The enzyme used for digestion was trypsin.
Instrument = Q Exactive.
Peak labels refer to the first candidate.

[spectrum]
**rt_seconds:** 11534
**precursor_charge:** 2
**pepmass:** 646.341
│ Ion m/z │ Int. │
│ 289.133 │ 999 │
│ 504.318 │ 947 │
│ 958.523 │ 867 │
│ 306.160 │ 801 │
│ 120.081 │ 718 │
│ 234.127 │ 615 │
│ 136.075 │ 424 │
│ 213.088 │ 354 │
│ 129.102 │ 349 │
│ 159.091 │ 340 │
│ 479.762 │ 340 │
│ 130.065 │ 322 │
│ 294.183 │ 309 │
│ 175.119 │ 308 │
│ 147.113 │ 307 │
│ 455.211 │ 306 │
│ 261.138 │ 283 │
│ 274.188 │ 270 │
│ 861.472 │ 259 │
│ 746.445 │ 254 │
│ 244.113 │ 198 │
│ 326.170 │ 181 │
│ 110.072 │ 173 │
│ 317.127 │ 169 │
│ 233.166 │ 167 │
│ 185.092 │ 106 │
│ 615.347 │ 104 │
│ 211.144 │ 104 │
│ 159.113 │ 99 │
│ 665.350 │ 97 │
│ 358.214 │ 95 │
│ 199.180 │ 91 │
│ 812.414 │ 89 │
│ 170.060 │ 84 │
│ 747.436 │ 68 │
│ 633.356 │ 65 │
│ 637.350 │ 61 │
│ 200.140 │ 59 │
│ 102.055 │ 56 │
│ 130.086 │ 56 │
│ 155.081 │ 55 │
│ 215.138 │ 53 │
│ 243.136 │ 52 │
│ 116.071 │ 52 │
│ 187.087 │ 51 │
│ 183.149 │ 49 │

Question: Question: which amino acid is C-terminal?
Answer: K, lysine.

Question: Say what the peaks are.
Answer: 147.113 is y(1)+ +K | 294.183 is y(2)+ +F | 504.318 is y(4)+ +PL | 633.356 is y(5)+ +E | 746.445 is y(6)+ +I | 861.472 is y(7)+ +D | 958.523 is y(8)+ +P | 479.762 is y(8)++ | 129.102 is y(1)-H2O+ | 130.086 is y(1)-NH3+ | 615.347 is y(5)-H2O+ | 306.160 is a(2)+ | 183.149 is int(PL-CO) | 185.092 is int(PD-CO) | 211.144 is int(PL) | 213.088 is int(PD) | 215.138 is int(IE-CO) | 243.136 is int(IE) | 326.170 is int(PDI) | 358.214 is int(PLF) | 455.211 is int(PDIE) | 665.350 is int(PDIEPL) | 102.055 is immonium E | 120.081 is immonium F | 159.091 is immonium W

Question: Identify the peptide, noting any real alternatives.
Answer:
  WFPDIEPLFK | 0.99

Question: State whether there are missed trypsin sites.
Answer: No missed cleavages.